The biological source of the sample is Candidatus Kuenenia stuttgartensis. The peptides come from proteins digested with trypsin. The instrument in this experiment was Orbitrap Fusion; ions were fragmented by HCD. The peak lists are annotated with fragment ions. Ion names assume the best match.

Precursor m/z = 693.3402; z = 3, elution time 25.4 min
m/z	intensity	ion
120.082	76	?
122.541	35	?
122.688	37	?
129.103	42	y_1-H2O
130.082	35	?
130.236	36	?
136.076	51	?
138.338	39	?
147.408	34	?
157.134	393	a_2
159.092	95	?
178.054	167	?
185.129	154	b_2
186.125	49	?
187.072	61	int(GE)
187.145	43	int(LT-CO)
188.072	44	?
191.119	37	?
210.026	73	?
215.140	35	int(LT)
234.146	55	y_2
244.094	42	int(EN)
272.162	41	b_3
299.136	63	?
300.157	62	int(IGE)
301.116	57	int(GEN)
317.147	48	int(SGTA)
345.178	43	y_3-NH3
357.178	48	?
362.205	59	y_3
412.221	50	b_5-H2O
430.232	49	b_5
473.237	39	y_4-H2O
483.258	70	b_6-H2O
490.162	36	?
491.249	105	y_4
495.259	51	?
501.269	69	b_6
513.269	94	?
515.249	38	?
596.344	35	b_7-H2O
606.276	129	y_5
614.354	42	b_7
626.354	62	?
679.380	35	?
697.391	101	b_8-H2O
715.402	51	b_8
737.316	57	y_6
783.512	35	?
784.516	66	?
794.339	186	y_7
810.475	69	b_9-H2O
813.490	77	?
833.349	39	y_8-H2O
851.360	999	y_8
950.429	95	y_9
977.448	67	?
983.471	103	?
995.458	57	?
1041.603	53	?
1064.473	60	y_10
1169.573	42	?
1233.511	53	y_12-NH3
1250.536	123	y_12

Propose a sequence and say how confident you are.
AISGTALTIGENVGGMDEQSK
Assignment confidence: 0.99